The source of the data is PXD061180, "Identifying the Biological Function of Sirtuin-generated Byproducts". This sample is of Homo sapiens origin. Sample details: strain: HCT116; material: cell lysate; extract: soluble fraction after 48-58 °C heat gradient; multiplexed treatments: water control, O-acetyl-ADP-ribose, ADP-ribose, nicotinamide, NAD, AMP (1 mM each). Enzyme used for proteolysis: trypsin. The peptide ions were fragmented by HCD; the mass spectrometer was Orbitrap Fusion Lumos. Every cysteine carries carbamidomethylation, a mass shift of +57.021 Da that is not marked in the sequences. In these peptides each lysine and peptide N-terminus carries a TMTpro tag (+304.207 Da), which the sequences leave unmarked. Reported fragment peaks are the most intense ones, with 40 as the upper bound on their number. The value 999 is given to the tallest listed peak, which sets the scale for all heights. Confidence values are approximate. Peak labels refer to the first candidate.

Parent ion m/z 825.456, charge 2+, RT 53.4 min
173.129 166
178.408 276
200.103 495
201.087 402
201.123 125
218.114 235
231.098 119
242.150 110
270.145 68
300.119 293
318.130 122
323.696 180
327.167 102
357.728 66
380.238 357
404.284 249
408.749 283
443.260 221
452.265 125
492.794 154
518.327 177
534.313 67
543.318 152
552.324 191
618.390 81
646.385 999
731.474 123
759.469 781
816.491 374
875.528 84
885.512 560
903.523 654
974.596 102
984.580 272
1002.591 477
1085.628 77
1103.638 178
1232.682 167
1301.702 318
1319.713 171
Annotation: 218.114 y2, 404.284 b1, 518.327 b2, 646.385 b3, 759.469 b4, 816.491 b5, 903.523 b6, 1002.591 b7, 1103.638 b8, 1232.682 b9, 1319.713 b10, 200.103 y2-H2O, 201.087 y2-NH3, 885.512 b6-H2O, 984.580 b7-H2O, 1085.628 b8-H2O, 1301.702 b10-H2O, 618.390 a3, 731.474 a4, 875.528 a6, 974.596 a7, 173.129 int VT-CO, 201.123 int VT, 231.098 int TE, 242.150 int QI, 300.119 int TES-H2O, 318.130 int TES
Candidate: VNQIGSVTESIQA (confidence 0.50); alternatively VNQIGSVTESLQA (confidence 0.50)
The I/L forms fit the peaks equally well.